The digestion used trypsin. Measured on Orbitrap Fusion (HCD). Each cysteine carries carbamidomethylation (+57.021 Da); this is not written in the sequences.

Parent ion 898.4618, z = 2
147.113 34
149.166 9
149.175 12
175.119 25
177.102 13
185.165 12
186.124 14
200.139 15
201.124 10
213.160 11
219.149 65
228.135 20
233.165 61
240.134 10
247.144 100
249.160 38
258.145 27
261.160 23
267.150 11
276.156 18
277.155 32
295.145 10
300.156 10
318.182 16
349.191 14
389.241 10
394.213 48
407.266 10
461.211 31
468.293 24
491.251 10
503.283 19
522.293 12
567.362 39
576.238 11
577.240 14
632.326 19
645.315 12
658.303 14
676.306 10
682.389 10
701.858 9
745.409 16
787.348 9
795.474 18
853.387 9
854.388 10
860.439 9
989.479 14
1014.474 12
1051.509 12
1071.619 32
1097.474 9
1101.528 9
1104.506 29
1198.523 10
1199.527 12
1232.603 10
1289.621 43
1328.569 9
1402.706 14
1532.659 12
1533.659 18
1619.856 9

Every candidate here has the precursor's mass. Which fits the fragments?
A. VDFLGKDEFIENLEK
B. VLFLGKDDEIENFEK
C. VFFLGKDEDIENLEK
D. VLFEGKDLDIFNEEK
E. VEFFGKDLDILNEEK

Result: C, VFFLGKDEDIENLEK. The number of matched b and y ions is 7 for A, 3 for B, 17 for C, 3 for D and 6 for E.

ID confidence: 99%
Marked peaks: 147.113 is y1; 186.124 is internal-GK; 200.139 is internal-NL-CO; 219.149 is a2; 228.135 is internal-NL; 233.165 is internal-FL-CO; 247.144 is b2; 258.145 is y2-H2O; 261.160 is internal-FL; 267.150 is internal-FF-CO; 276.156 is y2; 295.145 is internal-FF; 318.182 is internal-FLG; 389.241 is y3; 394.213 is b3; 503.283 is y4; 632.326 is y5; 645.315 is y11²⁺; 701.858 is y12²⁺; 745.409 is y6; 860.439 is y7; 989.479 is y8; 1051.509 is b9; 1104.506 is y9; 1232.603 is y10; 1289.621 is y11; 1402.706 is y12